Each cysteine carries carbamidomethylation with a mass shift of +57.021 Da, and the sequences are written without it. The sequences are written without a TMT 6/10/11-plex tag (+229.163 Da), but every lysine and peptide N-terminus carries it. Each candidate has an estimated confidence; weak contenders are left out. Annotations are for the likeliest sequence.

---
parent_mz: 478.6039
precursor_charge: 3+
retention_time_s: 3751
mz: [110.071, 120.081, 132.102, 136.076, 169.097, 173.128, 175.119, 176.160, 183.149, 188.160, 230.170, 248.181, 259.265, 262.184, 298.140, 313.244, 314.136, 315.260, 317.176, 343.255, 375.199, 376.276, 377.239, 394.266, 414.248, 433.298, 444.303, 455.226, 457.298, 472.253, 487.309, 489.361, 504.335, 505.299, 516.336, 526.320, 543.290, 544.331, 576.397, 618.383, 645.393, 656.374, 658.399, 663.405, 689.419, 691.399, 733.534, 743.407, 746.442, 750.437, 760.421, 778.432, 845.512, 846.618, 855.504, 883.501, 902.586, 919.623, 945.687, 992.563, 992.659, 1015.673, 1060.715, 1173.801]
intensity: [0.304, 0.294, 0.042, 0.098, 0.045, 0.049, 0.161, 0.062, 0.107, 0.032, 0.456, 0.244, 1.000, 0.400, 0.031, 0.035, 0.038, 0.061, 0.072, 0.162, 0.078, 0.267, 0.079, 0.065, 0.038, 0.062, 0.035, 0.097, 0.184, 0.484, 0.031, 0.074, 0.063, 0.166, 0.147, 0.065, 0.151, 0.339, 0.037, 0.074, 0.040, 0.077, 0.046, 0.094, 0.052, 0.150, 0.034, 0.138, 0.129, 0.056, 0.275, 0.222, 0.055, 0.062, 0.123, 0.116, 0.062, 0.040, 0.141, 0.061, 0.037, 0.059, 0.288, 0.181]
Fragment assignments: 120.08: imm(F); 175.12: y1; 230.17: whole tag; 298.14: internal PAE; 315.26: a1; 343.26: b1; 375.20: y3; 455.23: y4-NH3; 457.30: b2; 472.25: y4; 516.34: a3; 526.32: b3-H2O; 543.29: y5; 544.33: b3; 656.37: y6; 663.41: a4; 691.40: b4; 743.41: y7; 750.44: a5; 760.42: b5-H2O; 778.43: b5
Assignment: LNSFSLAPAER
Chance of being right: 50%
Competing matches: LNSFSIAPAER 50%
I/L variants: identical fragment masses.
Precursor neutral mass: 1432.790 Da

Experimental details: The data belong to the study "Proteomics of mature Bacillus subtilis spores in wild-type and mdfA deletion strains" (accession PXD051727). Sampled organism(s): Bacillus subtilis PY79. Sample conditions: strain: PY79; material: mature spores; extract: high pH reversed-phase peptide fraction; fraction: 6. The peptides come from proteins digested with trypsin. Mass spectrometer used: Orbitrap Fusion.